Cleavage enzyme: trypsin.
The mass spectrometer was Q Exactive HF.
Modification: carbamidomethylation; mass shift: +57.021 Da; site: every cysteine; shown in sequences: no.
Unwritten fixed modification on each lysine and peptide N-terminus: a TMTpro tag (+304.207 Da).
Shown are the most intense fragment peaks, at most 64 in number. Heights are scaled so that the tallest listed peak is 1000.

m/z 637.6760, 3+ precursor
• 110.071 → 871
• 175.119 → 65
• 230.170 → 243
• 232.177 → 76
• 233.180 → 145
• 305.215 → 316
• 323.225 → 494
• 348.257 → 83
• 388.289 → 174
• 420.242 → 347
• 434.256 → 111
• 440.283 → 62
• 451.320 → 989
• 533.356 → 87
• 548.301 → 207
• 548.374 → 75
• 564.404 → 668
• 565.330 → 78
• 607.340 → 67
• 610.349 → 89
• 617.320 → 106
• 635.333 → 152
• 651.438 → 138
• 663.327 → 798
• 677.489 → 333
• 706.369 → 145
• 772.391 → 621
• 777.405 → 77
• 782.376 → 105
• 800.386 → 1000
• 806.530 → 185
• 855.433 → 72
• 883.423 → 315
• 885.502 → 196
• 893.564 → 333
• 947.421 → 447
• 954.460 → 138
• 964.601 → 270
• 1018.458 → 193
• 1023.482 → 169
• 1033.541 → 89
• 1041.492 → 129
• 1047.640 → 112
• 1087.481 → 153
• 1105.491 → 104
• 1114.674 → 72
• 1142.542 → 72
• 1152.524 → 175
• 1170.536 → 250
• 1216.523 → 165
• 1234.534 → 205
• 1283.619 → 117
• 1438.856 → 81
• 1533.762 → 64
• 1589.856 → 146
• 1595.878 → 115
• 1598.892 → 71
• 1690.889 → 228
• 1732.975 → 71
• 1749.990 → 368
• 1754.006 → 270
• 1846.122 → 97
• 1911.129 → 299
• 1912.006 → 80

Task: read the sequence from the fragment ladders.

Since the precursor at m/z 637.6760 has charge 3+, its neutral mass is 1910.006 Da.

y ions: C-terminus first, starting mass water plus a proton (19.018):
y1 451.320: +432.302 = K(+304.21)
y2 564.404: +113.084 = L/I
y3 677.489: +113.085 = L/I
y4 806.530: +129.041 = E
y5 893.564: +87.034 = S
y6 964.601: +71.037 = A
Between the last y ion and the whole peptide (MH+): 946.41 = an unassigned stretch

The b-ion series, read from the N-terminus, with a start of 1.007 (one proton):
b1 420.242: +419.235 = D with the terminal +304.21
b2 548.301: +128.059 = Q
b3 663.327: +115.026 = D
b4 800.386: +137.059 = H
b5 947.421: +147.035 = M(+15.99)
b6 1018.458: +71.037 = A
b7 1105.491: +87.033 = S
b8 1234.534: +129.043 = E
What is left from the last b ion to MH+ less water: 658.47 = an unassigned stretch

Matched to DQDHM(ox)ASELLK, 1910.006 Da calc. Telling L from I takes more than these masses.

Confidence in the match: 0.99
Ions assigned: 800.386: b4; 451.320: y1; 110.071: imm(H); 663.327: b3; 564.404: y2; 772.391: a4; 947.421: b5; 420.242: b1; 677.489: y3; 893.564: y5; 305.215: intact tag; 883.423: b5-64; 964.601: y6; 1170.536: b8-64; 548.301: b2; 1234.534: b8; 1018.458: b6; 806.530: y4; 1216.523: b8-18; 1087.481: b7-18; 635.333: a3; 954.460: b6-64; 1041.492: b7-64; 1283.619: b9-64; 1047.640: y7-64; 782.376: b4-18; 1105.491: b7